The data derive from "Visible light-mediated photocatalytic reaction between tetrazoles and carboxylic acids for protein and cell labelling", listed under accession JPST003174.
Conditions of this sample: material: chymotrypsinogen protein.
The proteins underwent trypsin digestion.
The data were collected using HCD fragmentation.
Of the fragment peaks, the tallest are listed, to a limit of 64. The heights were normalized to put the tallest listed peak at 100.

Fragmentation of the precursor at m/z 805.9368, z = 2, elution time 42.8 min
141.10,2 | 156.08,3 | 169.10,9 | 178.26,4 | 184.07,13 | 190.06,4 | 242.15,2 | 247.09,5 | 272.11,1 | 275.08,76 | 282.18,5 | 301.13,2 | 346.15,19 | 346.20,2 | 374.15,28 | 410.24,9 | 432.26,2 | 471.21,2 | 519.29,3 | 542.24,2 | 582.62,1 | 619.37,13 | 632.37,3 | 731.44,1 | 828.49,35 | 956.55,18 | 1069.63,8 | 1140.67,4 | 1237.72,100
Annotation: 432.26 y4, 519.29 y5 +S, 632.37 y6 +L, 731.44 y7 +V, 828.49 y8 +P, 956.55 y9 +Q, 1069.63 y10 +I, 1140.67 y11 +A, 1237.72 y12 +P, 619.37 y12^2+, 275.08 b2 +(+57.02)-C(+57.02)G, 374.15 b3 +V, 471.21 b4 +P, 542.24 b5 +A, 190.06 a1, 247.09 a2, 346.15 a3, 141.10 int PA-CO, 169.10 int PA, 242.15 int IQ, 282.18 int PAI, 410.24 int PAIQ
Best candidate: (+57.02)-C(+57.02)GVPAIQPVLSGLSR, medium, 75%